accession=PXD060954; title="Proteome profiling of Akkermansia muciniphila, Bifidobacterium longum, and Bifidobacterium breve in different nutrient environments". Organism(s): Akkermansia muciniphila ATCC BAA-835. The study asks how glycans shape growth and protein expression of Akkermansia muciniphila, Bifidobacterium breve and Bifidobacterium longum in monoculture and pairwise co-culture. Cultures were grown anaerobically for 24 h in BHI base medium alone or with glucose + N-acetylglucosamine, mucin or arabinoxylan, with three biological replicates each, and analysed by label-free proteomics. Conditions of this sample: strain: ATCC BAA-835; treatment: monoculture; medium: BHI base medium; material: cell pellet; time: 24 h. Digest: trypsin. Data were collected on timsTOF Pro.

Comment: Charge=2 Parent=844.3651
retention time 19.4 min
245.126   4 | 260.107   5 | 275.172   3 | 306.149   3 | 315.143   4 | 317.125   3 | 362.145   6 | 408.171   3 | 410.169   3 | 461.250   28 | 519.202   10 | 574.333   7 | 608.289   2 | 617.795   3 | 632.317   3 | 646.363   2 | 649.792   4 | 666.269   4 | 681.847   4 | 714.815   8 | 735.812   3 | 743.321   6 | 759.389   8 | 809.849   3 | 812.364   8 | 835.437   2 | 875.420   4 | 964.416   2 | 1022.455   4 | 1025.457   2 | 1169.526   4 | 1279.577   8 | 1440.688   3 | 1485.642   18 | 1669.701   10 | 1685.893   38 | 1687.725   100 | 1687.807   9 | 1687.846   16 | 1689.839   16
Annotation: y2 +QK 275.172; y3 +W 461.250; y4 +I 574.333; y7 +DDA 875.420; y8 +M[Oxidation] 1022.455; y9 +F 1169.526; y11 2+ +MQ 714.815; y12 +G 1485.642; y12 2+ 743.321; b3 +AMG 260.107; b5 +MQ 519.202; b6 +F 666.269; y10-H2O 1279.577; p-CH4SO 2+ 812.364; p 1687.725; GMQ internal 317.125
Likeliest peptide: AMGMQFM[Oxidation]DDAIWQK
Reliability: near certain, 99%
Precursor mass error: -2.8 ppm
Intensity explained: 59%
Cleavages seen: 8 of 13
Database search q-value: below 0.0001
Observed mass: 1686.716 Da
Order not fixed by the main ion series: A1-M2, M4-Q5, D8-A10, Q13-K14